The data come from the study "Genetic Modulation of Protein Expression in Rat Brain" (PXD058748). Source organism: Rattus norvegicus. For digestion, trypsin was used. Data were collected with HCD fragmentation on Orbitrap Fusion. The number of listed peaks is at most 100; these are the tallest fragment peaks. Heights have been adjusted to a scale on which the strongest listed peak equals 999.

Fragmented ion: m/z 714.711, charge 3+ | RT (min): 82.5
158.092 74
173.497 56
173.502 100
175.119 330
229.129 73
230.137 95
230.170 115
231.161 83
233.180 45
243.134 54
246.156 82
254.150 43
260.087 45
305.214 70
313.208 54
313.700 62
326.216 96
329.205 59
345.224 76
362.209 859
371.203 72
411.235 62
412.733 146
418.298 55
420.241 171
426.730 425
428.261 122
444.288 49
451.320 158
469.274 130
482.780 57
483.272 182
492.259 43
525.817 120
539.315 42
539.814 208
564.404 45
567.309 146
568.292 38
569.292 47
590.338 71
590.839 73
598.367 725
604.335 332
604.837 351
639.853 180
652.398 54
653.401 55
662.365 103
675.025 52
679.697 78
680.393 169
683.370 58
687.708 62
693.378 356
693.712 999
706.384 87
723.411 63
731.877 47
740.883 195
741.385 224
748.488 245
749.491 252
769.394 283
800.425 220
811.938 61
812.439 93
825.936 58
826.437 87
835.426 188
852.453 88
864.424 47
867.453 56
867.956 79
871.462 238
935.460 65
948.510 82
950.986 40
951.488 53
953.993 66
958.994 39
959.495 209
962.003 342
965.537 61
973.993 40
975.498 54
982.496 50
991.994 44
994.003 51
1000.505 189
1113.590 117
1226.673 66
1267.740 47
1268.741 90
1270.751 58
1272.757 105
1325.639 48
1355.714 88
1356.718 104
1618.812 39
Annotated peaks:
175.119: y_1 +R
246.156: y_2 +A
345.224: y_3 +V
492.259: y_4 +M[Oxidation]
662.365: y_6 +GI
864.424: y_8 +SD
935.460: y_9 +A
231.161: b_1^2 +[TMTpro]-R
723.411: b_3 +FD
362.209: b_3^2
852.453: b_4 +E
426.730: b_4^2
965.537: b_5 +I
483.272: b_5^2
539.814: b_6^2 +L
604.335: b_7^2 +E
639.853: b_8^2 +A
683.370: b_9^2 +S
740.883: b_10^2 +D
769.394: b_11^2 +G
825.936: b_12^2 +I
158.092: y_1-NH3
229.129: y_2-NH3
428.261: y_4-CH4SO
598.367: y_6-CH4SO
800.425: y_8-CH4SO
871.462: y_9-CH4SO
1000.505: y_10-CH4SO
1113.590: y_11-CH4SO
1226.673: y_12-CH4SO
1355.714: y_13-CH4SO
706.384: b_3-NH3
835.426: b_4-NH3
948.510: b_5-NH3
731.877: b_10-H2O^2
975.498: b_15-H2O^2
693.378: parent-CH4SO^3
260.087: SDG internal
305.214: whole tag
604.837: b_7^2 iso1
741.385: b_10^2 iso1
826.437: b_12^2 iso1
1356.718: y_13-CH4SO iso1
Candidate: [TMTpro]-RFDEILEASDGIM[Oxidation]VAR, probability 0.99
Modifications: a TMTpro tag on the N-terminus and oxidation on M13 | Elemental formula: C86[13C]7H153N23[15N]2O30S | Share of listed intensity explained: 56% | Bond coverage: 14 of 15